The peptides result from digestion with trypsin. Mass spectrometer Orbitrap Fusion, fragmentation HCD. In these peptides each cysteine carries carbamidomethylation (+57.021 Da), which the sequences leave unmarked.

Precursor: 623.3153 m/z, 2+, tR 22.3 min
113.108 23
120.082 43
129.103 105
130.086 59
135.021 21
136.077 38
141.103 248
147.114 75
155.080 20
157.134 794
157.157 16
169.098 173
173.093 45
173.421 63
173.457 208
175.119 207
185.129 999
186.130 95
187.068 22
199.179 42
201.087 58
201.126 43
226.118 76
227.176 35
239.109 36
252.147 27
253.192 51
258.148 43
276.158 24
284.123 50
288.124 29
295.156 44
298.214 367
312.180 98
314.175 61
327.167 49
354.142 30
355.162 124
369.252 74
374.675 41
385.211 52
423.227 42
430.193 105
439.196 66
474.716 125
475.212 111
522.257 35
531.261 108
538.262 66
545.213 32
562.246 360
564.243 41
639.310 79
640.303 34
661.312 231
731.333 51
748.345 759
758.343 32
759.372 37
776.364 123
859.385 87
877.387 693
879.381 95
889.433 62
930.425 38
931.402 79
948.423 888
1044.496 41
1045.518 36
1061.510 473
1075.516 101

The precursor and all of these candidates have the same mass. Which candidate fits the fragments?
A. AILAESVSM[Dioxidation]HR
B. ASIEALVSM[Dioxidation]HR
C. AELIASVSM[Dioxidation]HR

Final answer: A, AILAESVSM[Dioxidation]HR. b and y ions matched in the spectrum: 16 for A, 6 for B and 9 for C.

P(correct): 90%
Assigned peaks: y1 175.119, y2 312.180, y3 475.212, y4 562.246, y5 661.312, y6 748.345, y6^2+ 374.675, y7 877.387, y7^2+ 439.196, y8 948.423, y8^2+ 474.716, y9 1061.510, y9^2+ 531.261, b2 185.129, b3 298.214, b4 369.252, y2-NH3 295.156, y4-NH3 545.213, y7-H2O 859.385, y7-H2O^2+ 430.193, y8-NH3 931.402, y9-H2O^2+ 522.257, a2 157.134, int(AE-CO) 173.093, int(AE) 201.087, int(IL) 227.176, int(LAE) 314.175, b2 iso1 186.130